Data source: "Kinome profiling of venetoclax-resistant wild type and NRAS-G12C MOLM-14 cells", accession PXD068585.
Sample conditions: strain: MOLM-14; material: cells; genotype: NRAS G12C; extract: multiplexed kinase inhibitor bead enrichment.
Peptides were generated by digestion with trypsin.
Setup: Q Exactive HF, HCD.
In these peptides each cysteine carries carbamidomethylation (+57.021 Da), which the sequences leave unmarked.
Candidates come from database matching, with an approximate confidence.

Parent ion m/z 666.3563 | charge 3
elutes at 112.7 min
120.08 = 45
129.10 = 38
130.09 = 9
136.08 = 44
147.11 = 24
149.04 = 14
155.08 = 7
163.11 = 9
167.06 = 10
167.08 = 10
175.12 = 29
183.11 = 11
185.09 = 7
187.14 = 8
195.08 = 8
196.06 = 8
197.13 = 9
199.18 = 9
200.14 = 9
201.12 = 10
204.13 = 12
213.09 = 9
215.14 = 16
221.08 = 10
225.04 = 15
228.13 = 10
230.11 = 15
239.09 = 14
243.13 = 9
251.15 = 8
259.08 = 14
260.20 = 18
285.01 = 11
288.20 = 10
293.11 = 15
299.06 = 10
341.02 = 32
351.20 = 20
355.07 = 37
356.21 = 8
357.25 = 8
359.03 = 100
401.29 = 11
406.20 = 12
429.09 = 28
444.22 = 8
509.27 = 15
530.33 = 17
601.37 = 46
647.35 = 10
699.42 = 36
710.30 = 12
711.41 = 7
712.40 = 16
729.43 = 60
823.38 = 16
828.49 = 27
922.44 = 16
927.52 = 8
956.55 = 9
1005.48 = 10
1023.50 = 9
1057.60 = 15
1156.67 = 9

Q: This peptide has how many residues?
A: Peptide length = 17 residues.

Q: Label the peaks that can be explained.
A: 729.43 is y6, 601.37 is y5, 175.12 is y1, 828.49 is y7, 530.33 is y4, 823.38 is b7-H2O, 712.40 is y6-NH3, 922.44 is b8-H2O, 1057.60 is y9, 259.08 is b2-H2O, 710.30 is b6-H2O, 401.29 is y3, 288.20 is y2, 1023.50 is b9-H2O, 1156.67 is y10, 213.09 is b2-CH4SO, 956.55 is y8, 356.21 is y6-H2O++, 711.41 is y6-H2O

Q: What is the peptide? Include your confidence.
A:
1. EM(+15.99)SNLHLVTQVQAELLR [0.99]

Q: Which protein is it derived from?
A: 5-azacytidine-induced protein 2 (AZI2, Q9H6S1), residues 229 to 245.

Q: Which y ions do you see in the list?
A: y1, y2, y3, y4, y5, y6, y7, y8, y9 and y10.

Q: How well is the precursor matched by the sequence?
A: Theoretical m/z 666.3543; mass error +3.0 ppm.